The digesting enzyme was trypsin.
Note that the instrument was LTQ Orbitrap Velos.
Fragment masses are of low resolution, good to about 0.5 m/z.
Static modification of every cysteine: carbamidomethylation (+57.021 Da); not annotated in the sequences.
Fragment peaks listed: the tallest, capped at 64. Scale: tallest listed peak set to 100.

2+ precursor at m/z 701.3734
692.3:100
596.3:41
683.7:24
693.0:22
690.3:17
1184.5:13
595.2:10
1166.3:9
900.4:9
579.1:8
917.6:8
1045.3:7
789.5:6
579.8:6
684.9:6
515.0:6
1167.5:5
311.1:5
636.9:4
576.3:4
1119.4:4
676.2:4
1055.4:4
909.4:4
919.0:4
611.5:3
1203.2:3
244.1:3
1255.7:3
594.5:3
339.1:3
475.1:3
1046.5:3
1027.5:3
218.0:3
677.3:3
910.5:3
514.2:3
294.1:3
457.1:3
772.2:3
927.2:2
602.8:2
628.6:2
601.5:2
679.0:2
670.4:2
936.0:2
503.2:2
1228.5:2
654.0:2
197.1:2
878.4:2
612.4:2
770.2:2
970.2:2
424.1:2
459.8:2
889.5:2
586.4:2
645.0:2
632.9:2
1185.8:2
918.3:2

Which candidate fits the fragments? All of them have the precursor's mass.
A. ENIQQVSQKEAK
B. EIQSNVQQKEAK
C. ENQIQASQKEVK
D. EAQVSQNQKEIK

(A)
Matched fragment ions of the b and y series: 14 for A, 9 for B, 11 for C and 6 for D.

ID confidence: 0.99
Matched peaks:
mz,ion
218.0,y2
244.1,b2
339.1,b3-18
475.1,y4
595.2,b5-18
596.3,b5-17
636.9,y11^2
690.3,y6
692.3,parent-18^2
789.5,y7
900.4,y8-17
909.4,b8-18
917.6,y8
927.2,b8
1055.4,b9
1166.3,b10-18
1184.5,b10